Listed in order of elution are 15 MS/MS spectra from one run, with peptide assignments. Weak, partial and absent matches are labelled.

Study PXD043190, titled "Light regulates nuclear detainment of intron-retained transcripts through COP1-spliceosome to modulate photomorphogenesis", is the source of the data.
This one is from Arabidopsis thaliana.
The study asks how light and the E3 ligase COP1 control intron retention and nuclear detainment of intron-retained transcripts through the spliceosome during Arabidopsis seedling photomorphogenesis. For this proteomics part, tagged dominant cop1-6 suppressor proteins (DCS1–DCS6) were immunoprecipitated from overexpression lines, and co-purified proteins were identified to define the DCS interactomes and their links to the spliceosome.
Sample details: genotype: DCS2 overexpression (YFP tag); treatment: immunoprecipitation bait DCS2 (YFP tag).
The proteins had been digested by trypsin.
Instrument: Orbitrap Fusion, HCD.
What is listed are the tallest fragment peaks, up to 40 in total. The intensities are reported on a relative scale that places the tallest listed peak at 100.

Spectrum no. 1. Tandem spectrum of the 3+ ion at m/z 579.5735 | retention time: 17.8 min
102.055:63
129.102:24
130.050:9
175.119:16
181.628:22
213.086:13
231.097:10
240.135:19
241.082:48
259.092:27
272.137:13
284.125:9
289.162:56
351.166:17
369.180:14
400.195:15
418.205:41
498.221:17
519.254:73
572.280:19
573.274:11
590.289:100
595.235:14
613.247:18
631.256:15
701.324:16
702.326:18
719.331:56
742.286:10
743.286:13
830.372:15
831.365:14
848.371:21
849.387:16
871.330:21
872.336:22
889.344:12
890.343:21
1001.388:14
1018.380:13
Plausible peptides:
  EKEEDEEEEATENR (very high)
Monoisotopic mass: 1735.7020 Da; Intensity explained: 81%; Bonds covered: 8 of 13; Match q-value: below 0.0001
Labelled peaks: 175.119 [y1] | 289.162 [y2] | 418.205 [y3] | 519.254 [y4] | 590.289 [y5] | 719.331 [y6] | 848.371 [y7] | 631.256 [b5] | 889.344 [b7] | 1018.380 [b8] | 272.137 [y2-NH3] | 400.195 [y3-H2O] | 572.280 [y5-H2O] | 701.324 [y6-H2O] | 351.166 [y6-H2O^2] | 830.372 [y7-H2O] | 240.135 [b2-H2O] | 369.180 [b3-H2O] | 498.221 [b4-H2O] | 613.247 [b5-H2O] | 742.286 [b6-H2O] | 871.330 [b7-H2O] | 102.055 [a1] | 213.086 [TE-H2O internal] | 231.097 [TE internal] | 241.082 [EE-H2O internal] | 259.092 [EE internal] | 872.336 [b7-H2O isotope]

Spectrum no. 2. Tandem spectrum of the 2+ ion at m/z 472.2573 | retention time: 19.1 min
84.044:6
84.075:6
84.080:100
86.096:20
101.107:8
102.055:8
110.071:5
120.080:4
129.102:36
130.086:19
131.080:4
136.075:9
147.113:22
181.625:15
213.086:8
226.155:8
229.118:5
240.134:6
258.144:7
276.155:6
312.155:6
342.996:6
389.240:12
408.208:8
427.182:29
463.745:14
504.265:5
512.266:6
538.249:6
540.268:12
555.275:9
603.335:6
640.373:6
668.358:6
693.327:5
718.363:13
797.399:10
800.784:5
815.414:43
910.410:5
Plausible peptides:
  KPDVDIEK (very high)
Monoisotopic mass: 942.5022 Da; Intensity explained: 84%; Bonds covered: 7 of 7; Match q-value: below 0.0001
Labelled peaks: 147.113 [y1] | 276.155 [y2] | 389.240 [y3] | 504.265 [y4] | 603.335 [y5] | 718.363 [y6] | 815.414 [y7] | 408.208 [y7^2] | 226.155 [b2] | 555.275 [b5] | 668.358 [b6] | 797.399 [b7] | 129.102 [y1-H2O] | 130.086 [y1-NH3] | 258.144 [y2-H2O] | 538.249 [b5-NH3] | 101.107 [a1] | 463.745 [p-NH3^2] | 213.086 [PD internal] | 229.118 [DI internal] | 312.155 [PDV internal] | 427.182 [PDVD internal] | 540.268 [PDVDI internal] | 84.044 [imm(E-H2O)] | 84.080 [imm(K-NH3)] | 86.096 [imm(L/I)] | 102.055 [imm(E)]

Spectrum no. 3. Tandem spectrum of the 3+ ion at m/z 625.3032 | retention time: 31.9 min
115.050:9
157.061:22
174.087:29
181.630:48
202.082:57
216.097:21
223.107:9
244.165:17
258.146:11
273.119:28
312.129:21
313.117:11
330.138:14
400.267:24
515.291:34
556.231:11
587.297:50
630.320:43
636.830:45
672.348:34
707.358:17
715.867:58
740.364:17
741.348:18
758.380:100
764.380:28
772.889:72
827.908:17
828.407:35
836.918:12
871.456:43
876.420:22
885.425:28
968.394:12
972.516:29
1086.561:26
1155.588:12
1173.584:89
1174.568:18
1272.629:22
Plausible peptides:
  NSQNSAVSNTLQDDRPK (very high)
Monoisotopic mass: 1872.8926 Da; Intensity explained: 83%; Bonds covered: 14 of 16; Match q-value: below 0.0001
Labelled peaks: 244.165 [y2] | 400.267 [y3] | 515.291 [y4] | 258.146 [y4^2] | 630.320 [y5] | 758.380 [y6] | 871.456 [y7] | 972.516 [y8] | 1086.561 [y9] | 1173.584 [y10] | 587.297 [y10^2] | 636.830 [y11^2] | 672.348 [y12^2] | 715.867 [y13^2] | 772.889 [y14^2] | 836.918 [y15^2] | 202.082 [b2] | 330.138 [b3] | 740.364 [y6-H2O] | 741.348 [y6-NH3] | 1155.588 [y10-H2O] | 707.358 [y13-NH3^2] | 764.380 [y14-NH3^2] | 827.908 [y15-H2O^2] | 828.407 [y15-NH3^2] | 312.129 [b3-H2O] | 313.117 [b3-NH3] | 174.087 [a2] | 216.097 [SQ internal] | 273.119 [NSA internal]

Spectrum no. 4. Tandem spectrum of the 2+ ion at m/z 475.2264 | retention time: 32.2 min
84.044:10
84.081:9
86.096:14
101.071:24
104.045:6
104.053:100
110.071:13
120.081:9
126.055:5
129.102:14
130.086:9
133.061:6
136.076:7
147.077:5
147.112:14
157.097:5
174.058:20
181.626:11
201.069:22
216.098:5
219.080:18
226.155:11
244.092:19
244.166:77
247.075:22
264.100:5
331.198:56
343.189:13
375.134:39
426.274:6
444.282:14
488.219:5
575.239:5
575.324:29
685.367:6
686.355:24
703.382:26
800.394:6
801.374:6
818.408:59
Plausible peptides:
  MDQMLSPK (very high)
Monoisotopic mass: 948.4409 Da; Intensity explained: 84%; Bonds covered: 7 of 7; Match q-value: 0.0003
Labelled peaks: 147.112 [y1] | 244.166 [y2] | 331.198 [y3] | 444.282 [y4] | 575.324 [y5] | 703.382 [y6] | 818.408 [y7] | 247.075 [b2] | 375.134 [b3] | 129.102 [y1-H2O] | 130.086 [y1-NH3] | 226.155 [y2-H2O] | 426.274 [y4-H2O] | 685.367 [y6-H2O] | 686.355 [y6-NH3] | 343.189 [y6-H2O^2] | 800.394 [y7-H2O] | 801.374 [y7-NH3] | 219.080 [a2] | 216.098 [DQ-CO internal] | 244.092 [DQ internal] | 488.219 [DQML internal] | 84.044 [imm(Q-NH3)] | 84.081 [imm(K-NH3)] | 86.096 [imm(L/I)] | 101.071 [imm(Q)] | 104.053 [imm(M)]

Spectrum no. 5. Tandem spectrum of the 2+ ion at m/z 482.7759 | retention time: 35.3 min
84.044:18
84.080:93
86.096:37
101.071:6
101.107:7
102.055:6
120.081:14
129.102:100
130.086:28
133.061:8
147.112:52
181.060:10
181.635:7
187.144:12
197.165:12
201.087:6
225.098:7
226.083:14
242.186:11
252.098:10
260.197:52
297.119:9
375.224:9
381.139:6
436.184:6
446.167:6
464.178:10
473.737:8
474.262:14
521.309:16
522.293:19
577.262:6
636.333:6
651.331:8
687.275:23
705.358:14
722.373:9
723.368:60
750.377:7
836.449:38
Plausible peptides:
  KLSDGGFLK (very high)
Monoisotopic mass: 963.5389 Da; Intensity explained: 69%; Bonds covered: 6 of 8; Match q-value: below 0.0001
Labelled peaks: 147.112 [y1] | 260.197 [y2] | 521.309 [y5] | 636.333 [y6] | 723.368 [y7] | 836.449 [y8] | 242.186 [b2] | 705.358 [b7] | 129.102 [y1-H2O] | 130.086 [y1-NH3] | 101.107 [a1] | 474.262 [p-NH3^2] | 84.080 [imm(K-NH3)] | 86.096 [imm(L/I)] | 120.081 [imm(F)]

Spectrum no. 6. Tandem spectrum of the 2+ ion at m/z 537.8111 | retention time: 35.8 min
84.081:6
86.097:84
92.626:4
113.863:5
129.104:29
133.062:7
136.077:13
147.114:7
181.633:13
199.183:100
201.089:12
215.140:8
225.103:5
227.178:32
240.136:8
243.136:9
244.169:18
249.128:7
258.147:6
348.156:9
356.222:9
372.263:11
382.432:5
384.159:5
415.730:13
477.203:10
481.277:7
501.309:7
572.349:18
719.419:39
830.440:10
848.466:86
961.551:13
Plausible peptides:
  IIEFAEKPK (very high)
Monoisotopic mass: 1073.6121 Da; Intensity explained: 88%; Bonds covered: 8 of 8; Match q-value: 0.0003
Labelled peaks: 147.114 [y1] | 244.169 [y2] | 372.263 [y3] | 501.309 [y4] | 572.349 [y5] | 719.419 [y6] | 848.466 [y7] | 961.551 [y8] | 481.277 [y8^2] | 227.178 [b2] | 356.222 [b3] | 129.104 [y1-H2O] | 830.440 [y7-H2O] | 415.730 [y7-H2O^2] | 199.183 [a2] | 201.089 [AE internal] | 215.140 [IE-CO internal] | 240.136 [EK-H2O internal] | 243.136 [IE internal] | 258.147 [EK internal] | 477.203 [EFAE internal] | 84.081 [imm(K-NH3)] | 86.097 [imm(L/I)]

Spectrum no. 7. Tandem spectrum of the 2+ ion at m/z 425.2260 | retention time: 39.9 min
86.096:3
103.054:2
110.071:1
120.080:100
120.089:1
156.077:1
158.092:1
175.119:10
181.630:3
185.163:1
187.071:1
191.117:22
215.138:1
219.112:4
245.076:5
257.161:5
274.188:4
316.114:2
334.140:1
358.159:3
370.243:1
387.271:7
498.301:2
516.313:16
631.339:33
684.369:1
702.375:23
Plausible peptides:
  FADEIVR (very high)
Monoisotopic mass: 848.4392 Da; Intensity explained: 96%; Bonds covered: 6 of 6; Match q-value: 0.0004
Labelled peaks: 175.119 [y1] | 274.188 [y2] | 387.271 [y3] | 516.313 [y4] | 631.339 [y5] | 702.375 [y6] | 219.112 [b2] | 334.140 [b3] | 158.092 [y1-NH3] | 257.161 [y2-NH3] | 370.243 [y3-NH3] | 498.301 [y4-H2O] | 684.369 [y6-H2O] | 191.117 [a2] | 187.071 [AD internal] | 245.076 [DE internal] | 316.114 [ADE internal] | 358.159 [DEI internal] | 86.096 [imm(L/I)] | 120.080 [imm(F)]

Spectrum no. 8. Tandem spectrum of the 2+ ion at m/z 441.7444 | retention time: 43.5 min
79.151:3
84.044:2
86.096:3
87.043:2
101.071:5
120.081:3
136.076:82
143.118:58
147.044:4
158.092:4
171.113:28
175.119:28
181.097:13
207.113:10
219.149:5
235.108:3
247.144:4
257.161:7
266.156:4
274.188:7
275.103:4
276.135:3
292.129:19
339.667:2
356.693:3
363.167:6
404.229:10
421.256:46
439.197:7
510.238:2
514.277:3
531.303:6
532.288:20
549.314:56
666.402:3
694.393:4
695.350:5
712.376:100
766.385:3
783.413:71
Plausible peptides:
  VAYQFVR (very high)
Monoisotopic mass: 881.4759 Da; Intensity explained: 93%; Bonds covered: 6 of 6; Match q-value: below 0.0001
Labelled peaks: 175.119 [y1] | 274.188 [y2] | 421.256 [y3] | 549.314 [y4] | 712.376 [y5] | 356.693 [y5^2] | 783.413 [y6] | 171.113 [b2] | 158.092 [y1-NH3] | 257.161 [y2-NH3] | 404.229 [y3-NH3] | 531.303 [y4-H2O] | 532.288 [y4-NH3] | 695.350 [y5-NH3] | 766.385 [y6-NH3] | 143.118 [a2] | 207.113 [AY-CO internal] | 219.149 [FV-CO internal] | 235.108 [AY internal] | 247.144 [FV internal] | 276.135 [QF internal] | 292.129 [YQ internal] | 363.167 [AYQ internal] | 439.197 [YQF internal] | 510.238 [AYQF internal] | 84.044 [imm(Q-NH3)] | 101.071 [imm(Q)] | 120.081 [imm(F)] | 136.076 [imm(Y)]

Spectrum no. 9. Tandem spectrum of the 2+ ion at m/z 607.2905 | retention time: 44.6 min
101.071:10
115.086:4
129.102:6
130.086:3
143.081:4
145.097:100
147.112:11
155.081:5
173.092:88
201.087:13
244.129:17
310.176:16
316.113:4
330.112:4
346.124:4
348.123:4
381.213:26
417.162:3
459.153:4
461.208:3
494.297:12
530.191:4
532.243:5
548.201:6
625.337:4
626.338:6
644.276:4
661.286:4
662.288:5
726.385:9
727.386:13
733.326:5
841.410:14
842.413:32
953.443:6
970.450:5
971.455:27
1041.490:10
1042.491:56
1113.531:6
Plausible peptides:
  TAAEDTMLAYK (low)
  TAAEDTMIAYK (low)
The I/L forms fit the peaks equally well.
Labelled peaks under the best match: 147.112 [y1] | 310.176 [y2] | 381.213 [y3] | 494.297 [y4] | 625.337 [y5] | 726.385 [y6] | 841.410 [y7] | 970.450 [y8] | 1041.490 [y9] | 173.092 [b2] | 244.129 [b3] | 129.102 [y1-H2O] | 130.086 [y1-NH3] | 155.081 [b2-H2O] | 145.097 [a2] | 115.086 [AA-CO internal] | 143.081 [AA internal] | 201.087 [AE internal] | 316.113 [AED internal] | 330.112 [DTM-H2O internal] | 346.124 [EDT internal] | 348.123 [DTM internal] | 417.162 [AEDT internal] | 461.208 [DTML internal]

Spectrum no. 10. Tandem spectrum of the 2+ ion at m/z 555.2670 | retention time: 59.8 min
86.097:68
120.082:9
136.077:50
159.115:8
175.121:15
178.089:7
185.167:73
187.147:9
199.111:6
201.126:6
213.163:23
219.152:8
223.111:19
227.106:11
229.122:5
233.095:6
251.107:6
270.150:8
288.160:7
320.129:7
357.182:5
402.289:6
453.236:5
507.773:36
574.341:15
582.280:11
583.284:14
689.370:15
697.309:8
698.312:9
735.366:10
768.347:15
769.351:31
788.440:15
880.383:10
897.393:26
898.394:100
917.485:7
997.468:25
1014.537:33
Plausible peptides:
  IVEADEFMR (very high)
Monoisotopic mass: 1108.5223 Da; Intensity explained: 34%; Bonds covered: 6 of 8; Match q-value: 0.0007
Labelled peaks: 175.121 [y1] | 453.236 [y3] | 582.280 [y4] | 697.309 [y5] | 768.347 [y6] | 897.393 [y7] | 213.163 [b2] | 185.167 [a2] | 86.097 [imm(L/I)] | 120.082 [imm(F)]
Likely also present: YSSVTLPEVDGDVKR/3 at m/z 555.62, with 251.107 [b2] | 402.289 [y3] | 574.341 [y5] | 689.370 [y6] | 788.440 [y7] | 917.485 [y8] | 1014.537 [y9]

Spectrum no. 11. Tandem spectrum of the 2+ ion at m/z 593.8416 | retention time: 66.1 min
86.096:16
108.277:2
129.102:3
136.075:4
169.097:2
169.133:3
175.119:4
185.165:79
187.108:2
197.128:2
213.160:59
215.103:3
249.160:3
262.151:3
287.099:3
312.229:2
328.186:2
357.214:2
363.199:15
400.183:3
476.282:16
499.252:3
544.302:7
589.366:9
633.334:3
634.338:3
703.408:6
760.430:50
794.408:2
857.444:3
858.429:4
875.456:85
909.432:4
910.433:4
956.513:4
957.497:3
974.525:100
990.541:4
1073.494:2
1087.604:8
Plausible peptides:
  VLVDGNLITSR (very high)
Monoisotopic mass: 1185.6717 Da; Intensity explained: 90%; Bonds covered: 10 of 10; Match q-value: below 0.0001
Labelled peaks: 175.119 [y1] | 262.151 [y2] | 363.199 [y3] | 476.282 [y4] | 589.366 [y5] | 703.408 [y6] | 760.430 [y7] | 875.456 [y8] | 974.525 [y9] | 1087.604 [y10] | 213.160 [b2] | 312.229 [b3] | 857.444 [y8-H2O] | 858.429 [y8-NH3] | 956.513 [y9-H2O] | 957.497 [y9-NH3] | 185.165 [a2] | 187.108 [VD-CO internal] | 215.103 [VD internal] | 287.099 [DGN internal] | 328.186 [LVD internal] | 400.183 [DGNL internal] | 86.096 [imm(L/I)]

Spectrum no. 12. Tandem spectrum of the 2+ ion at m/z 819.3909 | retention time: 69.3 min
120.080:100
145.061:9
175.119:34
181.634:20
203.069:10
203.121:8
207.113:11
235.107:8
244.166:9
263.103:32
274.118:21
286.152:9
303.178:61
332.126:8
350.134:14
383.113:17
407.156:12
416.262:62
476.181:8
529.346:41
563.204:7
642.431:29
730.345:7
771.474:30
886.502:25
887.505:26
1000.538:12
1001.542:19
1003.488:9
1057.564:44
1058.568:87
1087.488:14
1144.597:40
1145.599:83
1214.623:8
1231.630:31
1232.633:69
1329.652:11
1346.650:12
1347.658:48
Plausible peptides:
  GSFDSSGNDELLIQR (very high)
Monoisotopic mass: 1636.7693 Da; Intensity explained: 62%; Bonds covered: 13 of 14; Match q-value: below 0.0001
Labelled peaks: 175.119 [y1] | 303.178 [y2] | 416.262 [y3] | 529.346 [y4] | 642.431 [y5] | 771.474 [y6] | 886.502 [y7] | 1000.538 [y8] | 1057.564 [y9] | 1144.597 [y10] | 1231.630 [y11] | 1346.650 [y12] | 145.061 [b2] | 407.156 [b4] | 286.152 [y2-NH3] | 274.118 [b3-H2O] | 476.181 [b5-H2O] | 563.204 [b6-H2O] | 207.113 [SF-CO internal] | 235.107 [SF internal] | 263.103 [FD internal] | 332.126 [SFD-H2O internal] | 350.134 [SFD internal] | 120.080 [imm(F)] | 887.505 [y7 isotope]

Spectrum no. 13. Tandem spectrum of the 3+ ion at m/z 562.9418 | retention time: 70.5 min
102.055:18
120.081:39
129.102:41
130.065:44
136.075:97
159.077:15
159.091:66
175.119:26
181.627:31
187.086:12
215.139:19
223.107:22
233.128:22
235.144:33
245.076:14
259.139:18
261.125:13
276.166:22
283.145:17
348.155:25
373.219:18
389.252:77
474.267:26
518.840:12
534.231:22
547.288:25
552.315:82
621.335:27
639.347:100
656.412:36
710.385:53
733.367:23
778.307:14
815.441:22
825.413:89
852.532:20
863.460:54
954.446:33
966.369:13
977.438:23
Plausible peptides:
  KAPYSWEDASYLTR (very high)
Monoisotopic mass: 1685.8049 Da; Intensity explained: 66%; Bonds covered: 9 of 13; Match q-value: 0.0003
Labelled peaks: 175.119 [y1] | 276.166 [y2] | 389.252 [y3] | 552.315 [y4] | 639.347 [y5] | 710.385 [y6] | 825.413 [y7] | 954.446 [y8] | 547.288 [b5] | 733.367 [b6] | 977.438 [b8] | 259.139 [y2-NH3] | 621.335 [y5-H2O] | 159.077 [AS internal] | 215.139 [LT internal] | 233.128 [PY-CO internal] | 245.076 [ED internal] | 261.125 [PY internal] | 348.155 [PYS internal] | 778.307 [PYSWED internal] | 102.055 [imm(E)] | 136.075 [imm(Y)] | 159.091 [imm(W)]

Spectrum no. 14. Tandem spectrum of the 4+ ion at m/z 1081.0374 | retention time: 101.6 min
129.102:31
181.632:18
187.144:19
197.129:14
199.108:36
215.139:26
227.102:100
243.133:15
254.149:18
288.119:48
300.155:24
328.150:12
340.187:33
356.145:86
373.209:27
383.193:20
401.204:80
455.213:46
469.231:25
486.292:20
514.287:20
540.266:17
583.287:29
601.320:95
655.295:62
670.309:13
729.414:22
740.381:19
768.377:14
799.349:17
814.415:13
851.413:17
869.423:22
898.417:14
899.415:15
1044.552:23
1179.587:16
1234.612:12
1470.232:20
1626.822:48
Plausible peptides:
  LTGEIPEIEADLTPEEVQSEVTDAKPEEVQSEVKPEEVK (low)
Labelled peaks: 601.320 [y5] | 729.414 [y6] | 1044.552 [y9] | 1626.822 [y14] | 1470.232 [y26^2] | 215.139 [b2] | 401.204 [b4] | 514.287 [b5] | 740.381 [b7] | 129.102 [y1-H2O] | 1234.612 [y22-NH3^2] | 197.129 [b2-H2O] | 254.149 [b3-H2O] | 383.193 [b4-H2O] | 187.144 [a2] | 373.209 [a4] | 486.292 [a5] | 288.119 [TGE internal] | 300.155 [GEI internal] | 328.150 [TPE internal] | 340.187 [EIP internal] | 356.145 [PEE internal] | 455.213 [PEEV internal] | 469.231 [EIPE internal] | 540.266 [PEIEA internal] | 655.295 [PEIEAD internal] | 670.309 [PEEVQS internal]

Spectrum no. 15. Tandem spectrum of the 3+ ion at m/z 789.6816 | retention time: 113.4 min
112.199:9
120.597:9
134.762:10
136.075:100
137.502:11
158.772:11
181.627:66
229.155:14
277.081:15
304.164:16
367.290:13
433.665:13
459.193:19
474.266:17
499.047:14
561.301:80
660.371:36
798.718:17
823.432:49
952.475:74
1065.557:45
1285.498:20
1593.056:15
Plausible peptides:
  M[Oxidation]ESIMEEADSYIEYVSVAER (high)
Monoisotopic mass: 2366.0294 Da; Intensity explained: 67%; Bonds covered: 8 of 19; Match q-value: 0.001
Labelled peaks: 304.164 [y2] | 474.266 [y4] | 561.301 [y5] | 660.371 [y6] | 823.432 [y7] | 952.475 [y8] | 1065.557 [y9] | 277.081 [b2] | 459.193 [b4-H2O] | 136.075 [imm(Y)]